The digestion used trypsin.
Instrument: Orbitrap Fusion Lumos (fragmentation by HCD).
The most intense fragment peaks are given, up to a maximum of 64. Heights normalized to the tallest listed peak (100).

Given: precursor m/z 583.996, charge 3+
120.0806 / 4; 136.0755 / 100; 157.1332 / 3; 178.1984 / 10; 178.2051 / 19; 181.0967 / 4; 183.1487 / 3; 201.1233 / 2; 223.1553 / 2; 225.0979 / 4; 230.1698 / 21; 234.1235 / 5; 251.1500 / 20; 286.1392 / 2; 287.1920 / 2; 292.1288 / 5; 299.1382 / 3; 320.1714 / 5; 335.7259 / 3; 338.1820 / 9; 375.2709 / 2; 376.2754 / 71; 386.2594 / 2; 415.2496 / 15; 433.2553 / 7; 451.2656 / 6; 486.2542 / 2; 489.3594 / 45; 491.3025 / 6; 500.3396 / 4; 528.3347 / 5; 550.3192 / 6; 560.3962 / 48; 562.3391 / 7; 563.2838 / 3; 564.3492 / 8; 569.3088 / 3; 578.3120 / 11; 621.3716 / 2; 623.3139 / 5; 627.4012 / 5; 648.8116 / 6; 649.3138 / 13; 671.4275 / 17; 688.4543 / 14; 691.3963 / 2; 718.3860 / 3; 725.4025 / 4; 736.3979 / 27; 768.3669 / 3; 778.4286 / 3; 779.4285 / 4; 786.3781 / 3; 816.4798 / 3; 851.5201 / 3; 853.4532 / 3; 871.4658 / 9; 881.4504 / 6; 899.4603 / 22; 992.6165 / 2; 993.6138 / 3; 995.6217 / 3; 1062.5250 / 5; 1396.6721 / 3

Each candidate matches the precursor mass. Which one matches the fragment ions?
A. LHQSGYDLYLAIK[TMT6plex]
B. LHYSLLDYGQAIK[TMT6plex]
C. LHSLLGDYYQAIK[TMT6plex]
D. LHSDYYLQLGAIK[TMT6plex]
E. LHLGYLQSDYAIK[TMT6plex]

Candidate C. b and y ions matched: 4 for A, 6 for B, 13 for C, 5 for D and 4 for E.

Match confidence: 0.99
Annotated peaks: 136.0755 [imm(Y)]; 201.1233 [internal-SL]; 223.1553 [a2]; 225.0979 [internal-HS]; 230.1698 [whole tag]; 251.1500 [b2]; 286.1392 [internal-LGD]; 292.1288 [internal-YQ]; 320.1714 [b3-H2O]; 338.1820 [b3]; 376.2754 [y1]; 433.2553 [b4-H2O]; 451.2656 [b4]; 489.3594 [y2]; 560.3962 [y3]; 564.3492 [b5]; 621.3716 [b6]; 671.4275 [y4-NH3]; 688.4543 [y4]; 718.3860 [b7-H2O]; 736.3979 [b7]; 851.5201 [y5]; 871.4658 [a8]; 881.4504 [b8-H2O]; 899.4603 [b8]; 1062.5250 [b9]